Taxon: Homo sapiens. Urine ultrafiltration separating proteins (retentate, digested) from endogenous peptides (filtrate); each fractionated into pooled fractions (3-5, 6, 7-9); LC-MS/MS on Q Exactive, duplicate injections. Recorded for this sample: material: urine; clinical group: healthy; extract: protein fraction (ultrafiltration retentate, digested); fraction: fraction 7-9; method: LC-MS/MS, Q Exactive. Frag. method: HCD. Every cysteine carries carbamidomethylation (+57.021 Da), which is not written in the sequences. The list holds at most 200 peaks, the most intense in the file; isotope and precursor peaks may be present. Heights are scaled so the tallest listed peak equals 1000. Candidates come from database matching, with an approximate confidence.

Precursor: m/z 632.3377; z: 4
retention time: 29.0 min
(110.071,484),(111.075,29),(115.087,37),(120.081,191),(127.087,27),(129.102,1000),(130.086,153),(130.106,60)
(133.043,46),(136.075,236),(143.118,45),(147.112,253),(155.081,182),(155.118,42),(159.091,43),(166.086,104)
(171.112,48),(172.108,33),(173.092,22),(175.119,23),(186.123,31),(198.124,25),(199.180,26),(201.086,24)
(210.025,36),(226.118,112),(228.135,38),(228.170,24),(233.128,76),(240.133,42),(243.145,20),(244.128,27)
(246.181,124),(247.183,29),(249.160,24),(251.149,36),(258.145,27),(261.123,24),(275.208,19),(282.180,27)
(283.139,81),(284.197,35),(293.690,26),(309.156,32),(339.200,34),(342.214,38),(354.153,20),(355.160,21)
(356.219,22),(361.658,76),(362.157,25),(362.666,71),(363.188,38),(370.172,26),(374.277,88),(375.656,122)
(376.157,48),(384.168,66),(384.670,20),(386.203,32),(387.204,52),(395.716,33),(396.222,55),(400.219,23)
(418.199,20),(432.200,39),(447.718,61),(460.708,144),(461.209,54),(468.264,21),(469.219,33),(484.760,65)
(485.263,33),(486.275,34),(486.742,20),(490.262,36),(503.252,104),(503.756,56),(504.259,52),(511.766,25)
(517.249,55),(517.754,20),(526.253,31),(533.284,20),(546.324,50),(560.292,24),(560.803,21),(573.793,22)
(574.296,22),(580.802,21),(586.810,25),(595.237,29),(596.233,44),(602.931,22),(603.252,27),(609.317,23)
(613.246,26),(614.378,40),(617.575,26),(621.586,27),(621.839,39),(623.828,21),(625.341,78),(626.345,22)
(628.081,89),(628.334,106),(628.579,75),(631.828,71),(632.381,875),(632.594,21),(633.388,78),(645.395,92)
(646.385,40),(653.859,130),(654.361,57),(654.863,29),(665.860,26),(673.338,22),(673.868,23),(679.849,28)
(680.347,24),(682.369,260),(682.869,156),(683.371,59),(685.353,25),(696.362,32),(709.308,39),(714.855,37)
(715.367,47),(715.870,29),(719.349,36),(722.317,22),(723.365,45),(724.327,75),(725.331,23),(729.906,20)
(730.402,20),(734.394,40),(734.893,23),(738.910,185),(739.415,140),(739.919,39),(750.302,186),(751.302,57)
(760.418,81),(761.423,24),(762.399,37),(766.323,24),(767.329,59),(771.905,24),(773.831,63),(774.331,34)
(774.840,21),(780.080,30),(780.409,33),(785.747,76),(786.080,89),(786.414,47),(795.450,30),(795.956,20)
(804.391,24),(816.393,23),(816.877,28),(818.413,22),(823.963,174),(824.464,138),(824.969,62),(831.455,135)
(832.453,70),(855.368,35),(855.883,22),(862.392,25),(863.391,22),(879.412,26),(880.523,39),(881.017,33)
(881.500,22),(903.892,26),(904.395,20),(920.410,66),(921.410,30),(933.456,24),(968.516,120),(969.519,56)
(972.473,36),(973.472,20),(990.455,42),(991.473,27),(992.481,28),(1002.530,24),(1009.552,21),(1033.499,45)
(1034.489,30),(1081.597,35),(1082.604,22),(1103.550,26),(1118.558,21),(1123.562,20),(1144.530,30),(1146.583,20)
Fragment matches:
- H immonium, 110.071
- H immonium isotope, 111.075
- GP-CO internal, 127.087
- y1-H2O, 129.102
- y1-NH3, 130.086
- y1-H2O isotope, 130.106
- LG-CO internal, 143.118
- y1, 147.112
- GP internal, 155.081
- LG internal, 171.112
- b1, 172.108
- AE-CO internal, 173.092
- AE internal, 201.086
- b2-NH3, 226.118
- y2-H2O, 228.170
- b2, 243.145
- DK internal, 244.128
- y2, 246.181
- y2 isotope, 247.183
- HL internal, 251.149
- GPQ internal, 283.139
- LGI internal, 284.197
- PQL internal, 339.200
- b3-NH3, 355.160
- y3, 374.277
- b6-NH3 2+, 375.656
- b6-NH3 2+ isotope, 376.157
- b6 2+, 384.168
- b6 2+ isotope, 384.670
- LGPQ internal, 396.222
- VGDK internal, 400.219
- b7-NH3 2+, 432.200
- b8-NH3 2+, 460.708
- b8-NH3 2+ isotope, 461.209
- b8 2+, 469.219
- y9 2+, 484.760
- y9 2+ isotope, 485.263
- b9-NH3 2+, 517.249
- b9-NH3 2+ isotope, 517.754
- y5, 546.324
- b10-NH3 2+, 573.793
- b10-NH3 2+ isotope, 574.296
- b5-NH3, 613.246
- prec-NH3 4+, 628.081
- prec-NH3 4+ isotope, 628.334
- prec-NH3 4+ 2nd isotope, 628.579
- y6, 645.395
- y12 2+, 653.859
- y12 2+ isotope, 654.361
- y12 2+ 2nd isotope, 654.863
- y13 2+, 682.369
- y13 2+ isotope, 682.869
- y13 2+ 2nd isotope, 683.371
- b13-NH3 2+, 714.855
- b13 2+, 723.365
- y14-H2O 2+, 729.906
- y14-NH3 2+, 730.402
- y14 2+, 738.910
- y14 2+ isotope, 739.415
- y14 2+ 2nd isotope, 739.919
- b6-NH3, 750.302
- b6-NH3 isotope, 751.302
- y7, 760.418
- y7 isotope, 761.423
- b6, 767.329
- y22 3+, 785.747
- y22 3+ isotope, 786.080
- y22 3+ 2nd isotope, 786.414
- y15 2+, 795.450
- y15 2+ isotope, 795.956
- y16 2+, 823.963
- y16 2+ isotope, 824.464
- y16 2+ 2nd isotope, 824.969
- y8, 831.455
- y8 isotope, 832.453
- b8-NH3, 920.410
- b8-NH3 isotope, 921.410
- y9, 968.516
- y9 isotope, 969.519
- b9-NH3, 1033.499
- y10, 1081.597
- y10 isotope, 1082.604
- b10-NH3, 1146.583
Leading candidate: (+43.01)-KAEEEHLGILGPQLHADVGDKVK
Reliability: 0.99
PTMs: carbamylation on the N-terminus
Elemental formula: C110H180N32O36
Monoisotopic mass: 2525.3238 Da
Error: -0.8 ppm
Protein match: Ceruloplasmin (CP, P00450)
Residues: 799-821
Protein's organism: Homo sapiens